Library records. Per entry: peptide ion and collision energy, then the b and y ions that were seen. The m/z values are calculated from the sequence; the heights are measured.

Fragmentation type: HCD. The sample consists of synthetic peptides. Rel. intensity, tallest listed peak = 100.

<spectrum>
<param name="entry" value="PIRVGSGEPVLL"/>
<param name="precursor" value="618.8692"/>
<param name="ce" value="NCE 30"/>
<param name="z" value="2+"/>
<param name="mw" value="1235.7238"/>
<productMz>132.10 211.14 245.19 367.25 398.72 441.31 447.25 466.31 496.78 523.34 553.32 610.37 667.39 796.43 893.48 992.55 1026.59 1105.64</productMz>
<abundance>5.0 2.0 33.0 3.0 10.0 10.0 100.0 1.0 32.0 1.0 10.0 2.0 2.0 45.0 2.0 56.0 2.0 5.0</abundance>
<assignment>"y1" "b2" "y2" "b3" "b8²⁺" "y4" "b9²⁺" "b4" "b10²⁺" "b5" "b11²⁺" "b6" "b7" "b8" "b9" "b10" "y10" "b11"</assignment>
</spectrum>

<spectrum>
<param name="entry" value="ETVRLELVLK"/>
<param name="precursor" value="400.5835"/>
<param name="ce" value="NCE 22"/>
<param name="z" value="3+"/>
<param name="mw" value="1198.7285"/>
<productMz>147.11 180.14 231.10 236.68 260.20 357.74 359.27 435.79 472.35 485.33 535.85 601.39 714.48</productMz>
<abundance>20.0 4.0 2.0 9.0 38.0 1.0 38.0 100.0 93.0 42.0 13.0 20.0 8.0</abundance>
<assignment>"y1" "y3²⁺" "b2" "y4²⁺" "y2" "y6²⁺" "y3" "y7²⁺" "y4" "y8²⁺" "y9²⁺" "y5" "y6"</assignment>
</spectrum>

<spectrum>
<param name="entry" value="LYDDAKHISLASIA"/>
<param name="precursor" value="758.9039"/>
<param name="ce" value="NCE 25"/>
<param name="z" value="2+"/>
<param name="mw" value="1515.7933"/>
<productMz>203.14 277.15 290.17 361.21 392.18 474.29 507.21 522.26 561.32 563.32 578.25 578.80 614.32 620.83 657.84 702.36 714.38 811.47 843.40 939.56 956.48 1010.60 1043.52 1125.63 1156.60 1227.64 1240.65 1314.67</productMz>
<abundance>13.0 19.0 7.0 4.0 7.0 3.0 5.0 6.0 4.0 3.0 2.0 13.0 42.0 5.0 100.0 10.0 50.0 3.0 3.0 3.0 14.0 3.0 7.0 2.0 11.0 14.0 9.0 10.0</abundance>
<assignment>"y2" "b2" "y3" "y4" "b3" "y5" "b4" "b9²⁺" "y6" "y11²⁺" "b5" "b10²⁺" "b11²⁺" "y12²⁺" "b12²⁺" "y13²⁺" "b13²⁺" "y8" "b7" "y9" "b8" "y10" "b9" "y11" "b10" "b11" "y12" "b12"</assignment>
</spectrum>